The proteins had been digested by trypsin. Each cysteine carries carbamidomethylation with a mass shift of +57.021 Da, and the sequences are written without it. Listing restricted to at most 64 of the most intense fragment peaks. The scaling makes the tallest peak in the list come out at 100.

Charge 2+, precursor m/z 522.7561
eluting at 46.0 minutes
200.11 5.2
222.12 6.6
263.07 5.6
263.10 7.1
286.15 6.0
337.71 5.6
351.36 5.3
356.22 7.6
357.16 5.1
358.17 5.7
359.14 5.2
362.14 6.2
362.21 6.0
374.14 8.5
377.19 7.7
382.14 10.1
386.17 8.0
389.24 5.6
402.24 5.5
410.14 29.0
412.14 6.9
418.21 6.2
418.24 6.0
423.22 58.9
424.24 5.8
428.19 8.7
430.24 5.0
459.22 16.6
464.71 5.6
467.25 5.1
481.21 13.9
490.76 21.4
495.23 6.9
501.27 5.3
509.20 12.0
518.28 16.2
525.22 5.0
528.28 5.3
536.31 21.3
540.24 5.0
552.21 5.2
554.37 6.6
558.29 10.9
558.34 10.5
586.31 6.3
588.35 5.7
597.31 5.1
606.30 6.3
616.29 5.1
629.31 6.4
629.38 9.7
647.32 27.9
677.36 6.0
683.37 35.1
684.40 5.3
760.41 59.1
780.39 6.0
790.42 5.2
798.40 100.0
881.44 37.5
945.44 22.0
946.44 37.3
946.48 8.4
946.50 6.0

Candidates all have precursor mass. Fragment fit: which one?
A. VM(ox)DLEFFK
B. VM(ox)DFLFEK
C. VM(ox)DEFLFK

Option B.

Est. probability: 0.99
Assigned peaks:
423.22 y3
536.31 y4
683.37 y5
798.40 y6
945.44 y7
362.14 b3
509.20 b4
780.39 y6-18
881.44 y7-64
464.71 y7-17^2
558.29 b5-64
481.21 a4
490.76 p-64^2
410.14 M(ox)DF internal